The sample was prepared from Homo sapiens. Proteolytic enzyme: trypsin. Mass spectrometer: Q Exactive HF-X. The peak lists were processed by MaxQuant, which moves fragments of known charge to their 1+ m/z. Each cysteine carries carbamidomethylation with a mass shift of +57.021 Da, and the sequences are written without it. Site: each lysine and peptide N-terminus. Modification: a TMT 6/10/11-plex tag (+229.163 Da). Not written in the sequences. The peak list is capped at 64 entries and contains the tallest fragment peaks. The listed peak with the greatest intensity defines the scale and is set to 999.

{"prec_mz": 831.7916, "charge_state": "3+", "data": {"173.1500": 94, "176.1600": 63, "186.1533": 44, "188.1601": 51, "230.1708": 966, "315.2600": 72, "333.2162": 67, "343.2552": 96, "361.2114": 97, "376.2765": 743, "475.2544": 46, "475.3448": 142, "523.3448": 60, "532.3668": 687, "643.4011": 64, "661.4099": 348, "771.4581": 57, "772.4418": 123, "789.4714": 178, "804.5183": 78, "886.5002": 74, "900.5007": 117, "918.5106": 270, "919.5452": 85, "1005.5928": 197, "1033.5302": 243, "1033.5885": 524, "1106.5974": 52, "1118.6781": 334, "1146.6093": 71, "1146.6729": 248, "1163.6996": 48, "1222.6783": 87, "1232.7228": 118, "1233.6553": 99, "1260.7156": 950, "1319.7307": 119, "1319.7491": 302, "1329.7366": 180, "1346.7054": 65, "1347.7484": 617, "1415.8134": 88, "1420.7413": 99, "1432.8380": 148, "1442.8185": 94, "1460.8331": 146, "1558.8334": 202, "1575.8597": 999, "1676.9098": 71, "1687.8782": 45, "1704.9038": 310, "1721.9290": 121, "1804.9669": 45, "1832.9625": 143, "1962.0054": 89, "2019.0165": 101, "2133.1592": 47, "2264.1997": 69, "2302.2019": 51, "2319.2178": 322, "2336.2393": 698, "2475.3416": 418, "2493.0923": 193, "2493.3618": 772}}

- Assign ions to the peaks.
  230.1708,tag ion
333.2162,a1
361.2114,b1
376.2765,y1
475.2544,b2
475.3448,y2
532.3668,y3
643.4011,y4-H2O
661.4099,y4
771.4581,y5-H2O
772.4418,y5-NH3
789.4714,y5
804.5183,a3
900.5007,y6-H2O
918.5106,y6
919.5452,b4
1005.5928,a5
1033.5302,y7
1033.5885,b5
1118.6781,a6
1146.6729,b6
1232.7228,a7
1233.6553,y9
1260.7156,b7
1319.7491,a8
1329.7366,b8-H2O
1347.7484,b8
1432.8380,a9
1442.8185,b9-H2O
1460.8331,b9
1558.8334,b10-NH3
1575.8597,b10
1676.9098,a11
1687.8782,b11-NH3
1704.9038,b11
1804.9669,a12
1832.9625,b12
1962.0054,b13
2019.0165,b14
2133.1592,y15
2493.3618,prec

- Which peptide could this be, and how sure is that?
  MNKSNLNSLDEQEGVK
Match probability: 99%

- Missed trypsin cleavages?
  Yes; the enzyme missed 1, after K3.

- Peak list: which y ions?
  y1, y2, y3, y4, y5, y6, y7, y9 and y15.